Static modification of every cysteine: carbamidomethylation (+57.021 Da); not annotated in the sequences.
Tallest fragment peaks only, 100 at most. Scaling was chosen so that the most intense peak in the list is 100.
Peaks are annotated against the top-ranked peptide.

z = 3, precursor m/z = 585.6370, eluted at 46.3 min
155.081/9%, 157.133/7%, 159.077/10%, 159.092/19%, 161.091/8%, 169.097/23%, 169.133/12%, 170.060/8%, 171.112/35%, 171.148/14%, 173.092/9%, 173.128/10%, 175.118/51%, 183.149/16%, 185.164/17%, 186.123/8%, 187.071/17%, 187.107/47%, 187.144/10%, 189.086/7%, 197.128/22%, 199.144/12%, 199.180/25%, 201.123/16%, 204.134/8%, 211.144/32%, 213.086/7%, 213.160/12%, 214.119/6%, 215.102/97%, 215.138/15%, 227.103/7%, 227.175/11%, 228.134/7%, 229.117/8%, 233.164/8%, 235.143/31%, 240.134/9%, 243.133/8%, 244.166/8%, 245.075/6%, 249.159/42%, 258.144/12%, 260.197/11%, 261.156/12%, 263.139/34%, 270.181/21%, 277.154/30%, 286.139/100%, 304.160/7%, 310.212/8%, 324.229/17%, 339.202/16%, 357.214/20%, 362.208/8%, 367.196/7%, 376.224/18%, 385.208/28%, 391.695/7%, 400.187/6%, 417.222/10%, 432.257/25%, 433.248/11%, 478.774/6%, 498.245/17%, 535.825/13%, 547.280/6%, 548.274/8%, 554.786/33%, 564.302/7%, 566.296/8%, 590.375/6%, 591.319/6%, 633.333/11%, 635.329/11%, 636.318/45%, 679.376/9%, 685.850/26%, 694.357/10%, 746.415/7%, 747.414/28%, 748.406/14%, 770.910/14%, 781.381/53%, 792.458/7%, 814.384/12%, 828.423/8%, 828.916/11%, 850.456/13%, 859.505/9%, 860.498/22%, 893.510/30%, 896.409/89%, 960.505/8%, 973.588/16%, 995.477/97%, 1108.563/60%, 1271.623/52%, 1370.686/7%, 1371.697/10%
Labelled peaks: y1 +R at 175.118, y2 +E at 304.160, y3 +K at 432.257, y4 +D at 547.280, y5 +F at 694.357, y6 +S at 781.381, y7 +D at 896.409, y8 +V at 995.477, y8^2 at 498.245, y9 +L at 1108.563, y9^2 at 554.786, y10 +Y at 1271.623, y10^2 at 636.318, y11 +V at 1370.686, y11^2 at 685.850, y13^2 +AV at 770.910, y14^2 +D at 828.423, b2 +VD at 215.102, b3 +A at 286.139, b4 +V at 385.208, b8 at 859.505, b4-18 at 367.196, a2 at 187.107, a3 at 258.144, a4 at 357.214, int DA-28 at 159.077, int AV at 171.112, int VV-28 at 171.148, int LV-28 at 185.164, int DA at 187.071, int VV at 199.144, int LV at 213.160, int VY-28 at 235.143, int YL-28 at 249.159, int VY at 263.139, int AVV at 270.181, int YL at 277.154, int VVY at 362.208, int VYL at 376.224, y11 iso1 at 1371.697
Proposed sequence: VDAVVYLVDSFDKER
Est. probability: 0.85
Other contenders: VDAVVYLVDAYDKER (confidence 0.15)
Different peptides fit this precursor.
Modified residues: none
Calculated monoisotopic mass: 1753.8887 Da
Backbone bonds with an ion: 14 of 14
Residues the ladder does not order: none

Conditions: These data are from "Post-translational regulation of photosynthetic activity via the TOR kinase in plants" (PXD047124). Sample species: Nicotiana benthamiana. Conditions of this sample: material: leaf; treatment: biotin labelling; time: 2 h; extract: streptavidin enrichment of biotinylated proteins. The digesting enzyme was trypsin. Spectra were recorded on Q Exactive using HCD fragmentation.